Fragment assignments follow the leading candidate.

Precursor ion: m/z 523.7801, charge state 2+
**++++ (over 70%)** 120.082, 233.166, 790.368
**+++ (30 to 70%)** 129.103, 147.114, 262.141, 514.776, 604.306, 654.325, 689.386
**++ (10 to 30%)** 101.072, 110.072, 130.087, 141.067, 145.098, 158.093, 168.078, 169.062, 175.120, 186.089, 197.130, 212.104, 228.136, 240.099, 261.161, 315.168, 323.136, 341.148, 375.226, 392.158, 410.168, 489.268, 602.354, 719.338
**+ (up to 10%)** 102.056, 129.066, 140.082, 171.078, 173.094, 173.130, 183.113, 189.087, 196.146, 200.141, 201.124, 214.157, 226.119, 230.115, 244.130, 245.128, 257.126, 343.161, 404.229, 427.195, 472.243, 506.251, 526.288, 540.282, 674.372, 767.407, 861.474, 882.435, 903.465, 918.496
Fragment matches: 147.114 y1 +K | 262.141 y2 +D | 375.226 y3 +I | 489.268 y4 +N | 602.354 y5 +L | 689.386 y6 +S | 861.474 y8 +AT | 918.496 y9 +G | 186.089 b2 +QG | 257.126 b3 +A | 129.103 y1-H2O | 130.087 y1-NH3 | 244.130 y2-H2O | 472.243 y4-NH3 | 168.078 b2-H2O | 169.062 b2-NH3 | 240.099 b3-NH3 | 341.148 b4-NH3 | 427.195 b5-H2O | 540.282 b6-H2O | 654.325 b7-H2O | 767.407 b8-H2O | 882.435 b9-H2O | 101.072 a1 | 158.093 a2 | 514.776 prec-H2O^2+ | 129.066 internal-GA | 145.098 internal-AT-CO | 171.078 internal-TS-H2O | 173.094 internal-AT | 173.130 internal-SL-CO | 183.113 internal-SL-H2O | 189.087 internal-TS | 200.141 internal-LN-CO | 201.124 internal-SL | 212.104 internal-GAT-H2O | 228.136 internal-LN | 230.115 internal-GAT | 315.168 internal-SLN | 343.161 internal-NID
Top hit: QGATSLNIDK (prob. 99%)
Mods: none; Molecular formula: C43H75N13O17; Bonds covered: 9 of 9; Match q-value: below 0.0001; Precursor neutral mass: 1045.546 Da; Order not shown by the fragments: none

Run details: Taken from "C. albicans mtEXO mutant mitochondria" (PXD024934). Sampled organism(s): Candida albicans. Experimental condition: material: isolated mitochondria; extract: FASP trypsin digest. enzyme=trypsin. Instrument and fragmentation method: LTQ Orbitrap Elite, HCD.